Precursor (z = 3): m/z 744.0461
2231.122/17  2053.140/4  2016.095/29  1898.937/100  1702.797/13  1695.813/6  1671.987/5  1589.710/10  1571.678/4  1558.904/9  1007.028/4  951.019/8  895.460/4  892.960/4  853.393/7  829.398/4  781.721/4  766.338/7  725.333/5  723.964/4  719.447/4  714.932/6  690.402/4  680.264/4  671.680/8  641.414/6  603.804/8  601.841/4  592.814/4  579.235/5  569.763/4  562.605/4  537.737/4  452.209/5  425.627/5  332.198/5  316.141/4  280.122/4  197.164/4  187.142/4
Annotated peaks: no assignments
Candidate sequences: unidentified
Observed mass: 2229.116 Da

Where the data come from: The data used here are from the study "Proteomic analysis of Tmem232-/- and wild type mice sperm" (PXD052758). Species of origin: Mus musculus. Recorded for this sample: material: sperm from caudal epididymis; time: 8 weeks old; multiplexed genotypes: Tmem232 knockout and wild type. Proteolysis: trypsin. Note that the instrument was timsTOF Pro. Multiply charged fragments may be listed at their singly charged m/z, since the data were charge-deconvoluted.